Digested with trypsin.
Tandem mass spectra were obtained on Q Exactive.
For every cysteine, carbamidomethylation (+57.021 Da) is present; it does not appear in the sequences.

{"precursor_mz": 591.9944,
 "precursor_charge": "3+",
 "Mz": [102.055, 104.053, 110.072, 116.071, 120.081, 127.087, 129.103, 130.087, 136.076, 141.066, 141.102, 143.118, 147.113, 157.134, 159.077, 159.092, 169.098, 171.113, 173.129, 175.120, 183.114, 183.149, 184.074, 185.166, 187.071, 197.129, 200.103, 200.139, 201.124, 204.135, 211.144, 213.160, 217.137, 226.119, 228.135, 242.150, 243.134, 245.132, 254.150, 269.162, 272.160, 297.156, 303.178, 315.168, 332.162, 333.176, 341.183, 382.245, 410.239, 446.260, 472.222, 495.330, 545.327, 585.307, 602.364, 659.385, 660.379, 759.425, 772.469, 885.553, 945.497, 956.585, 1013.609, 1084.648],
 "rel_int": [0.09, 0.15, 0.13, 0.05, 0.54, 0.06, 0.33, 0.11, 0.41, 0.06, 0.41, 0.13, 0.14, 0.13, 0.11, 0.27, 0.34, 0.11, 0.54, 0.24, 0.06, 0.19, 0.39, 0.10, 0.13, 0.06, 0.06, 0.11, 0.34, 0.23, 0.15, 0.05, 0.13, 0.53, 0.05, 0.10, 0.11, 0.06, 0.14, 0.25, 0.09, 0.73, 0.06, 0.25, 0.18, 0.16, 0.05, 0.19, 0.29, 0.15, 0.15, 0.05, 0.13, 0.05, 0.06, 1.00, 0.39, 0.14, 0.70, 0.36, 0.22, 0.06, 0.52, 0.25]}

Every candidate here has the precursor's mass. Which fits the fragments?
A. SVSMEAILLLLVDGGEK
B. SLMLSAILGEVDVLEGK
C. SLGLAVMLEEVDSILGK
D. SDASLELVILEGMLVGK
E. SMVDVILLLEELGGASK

Option B.

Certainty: 0.99
Peak annotations: 173.129 a2, 201.124 b2, 129.103 y1-H2O, 315.168 y3-H2O, 204.135 y2, 945.497 y9, 332.162 b3, 333.176 y3, 104.053 imm M, 446.260 y4, 759.425 y7, 147.113 y1, 254.150 int. LSA-H2O, 545.327 y5, 130.087 y1-NH3, 102.055 imm E, 272.160 int. LSA, 183.114 b2-H2O, 585.307 b6-H2O